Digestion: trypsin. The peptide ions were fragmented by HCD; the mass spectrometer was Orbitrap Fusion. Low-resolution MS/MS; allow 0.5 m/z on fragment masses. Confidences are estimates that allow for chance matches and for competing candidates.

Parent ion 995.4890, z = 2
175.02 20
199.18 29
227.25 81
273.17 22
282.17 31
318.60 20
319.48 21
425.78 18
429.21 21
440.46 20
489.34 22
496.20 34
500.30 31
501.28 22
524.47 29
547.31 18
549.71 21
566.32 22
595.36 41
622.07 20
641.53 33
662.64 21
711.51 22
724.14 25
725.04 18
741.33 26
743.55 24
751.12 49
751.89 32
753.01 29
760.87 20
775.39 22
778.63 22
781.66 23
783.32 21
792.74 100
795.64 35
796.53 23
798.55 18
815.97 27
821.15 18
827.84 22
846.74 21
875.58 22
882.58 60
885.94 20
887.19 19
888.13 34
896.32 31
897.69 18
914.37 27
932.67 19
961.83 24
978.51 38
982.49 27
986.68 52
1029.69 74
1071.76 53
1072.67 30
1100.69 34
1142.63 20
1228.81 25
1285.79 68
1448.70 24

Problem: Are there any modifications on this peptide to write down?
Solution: No, there is none to report.

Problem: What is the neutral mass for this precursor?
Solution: 1988.963 Da. Working: subtract the proton mass 1.00728 from the m/z, then multiply by 2.

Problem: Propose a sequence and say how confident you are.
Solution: IIVDTYGGAAPHGGGAFSGKD, 99%

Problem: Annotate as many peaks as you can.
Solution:
b2 227.25
y11 1029.69
y15 1285.79
y19++ 882.58
prec-H2O++ 986.68
y9 795.64
y12 1100.69
b5-H2O 524.47
y14 1228.81
y16 1448.70
y9 13C 796.53
y10 932.67

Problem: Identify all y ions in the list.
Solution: y9, y10, y11, y12, y14, y15, y16 and y19.

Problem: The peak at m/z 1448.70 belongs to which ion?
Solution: m/z 1448.70, ion y16, the last 16 residues (YGGAAPHGGGAFSGKD), charge 1+.

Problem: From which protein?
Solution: S-adenosylmethionine synthase (metK, A9W731), residues 252 to 272.